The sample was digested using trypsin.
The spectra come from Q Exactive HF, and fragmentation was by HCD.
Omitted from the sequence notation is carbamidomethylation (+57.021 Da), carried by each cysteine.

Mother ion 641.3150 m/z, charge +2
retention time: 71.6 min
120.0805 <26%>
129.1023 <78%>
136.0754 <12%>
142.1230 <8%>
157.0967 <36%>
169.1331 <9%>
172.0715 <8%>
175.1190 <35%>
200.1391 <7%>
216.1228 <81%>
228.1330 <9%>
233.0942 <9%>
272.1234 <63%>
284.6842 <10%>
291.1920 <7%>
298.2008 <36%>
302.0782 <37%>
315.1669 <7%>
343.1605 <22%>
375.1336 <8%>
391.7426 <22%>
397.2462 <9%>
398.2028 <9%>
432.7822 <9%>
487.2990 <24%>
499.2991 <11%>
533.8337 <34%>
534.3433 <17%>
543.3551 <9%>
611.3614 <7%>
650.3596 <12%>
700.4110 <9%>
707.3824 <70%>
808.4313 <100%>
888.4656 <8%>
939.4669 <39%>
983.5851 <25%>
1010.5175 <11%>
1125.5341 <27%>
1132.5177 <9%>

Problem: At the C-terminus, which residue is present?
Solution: Arginine, R.

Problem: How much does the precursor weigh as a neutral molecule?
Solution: 1280.615 Da, obtained as 2 × (m/z − 1.00728).

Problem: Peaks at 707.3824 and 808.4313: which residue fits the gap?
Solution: The match is threonine (T): gap 101.0489, residue mass 101.0477.

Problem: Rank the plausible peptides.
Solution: GVDAMTGYLQAR (high)

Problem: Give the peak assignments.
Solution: 129.1023 is a2, 136.0754 is immonium Y, 157.0967 is b2, 175.1190 is y1, 233.0942 is MT internal, 272.1234 is b3, 315.1669 is a4, 343.1605 is b4, 487.2990 is y4, 650.3596 is y5, 707.3824 is y6, 808.4313 is y7, 939.4669 is y8, 1010.5175 is y9, 1125.5341 is y10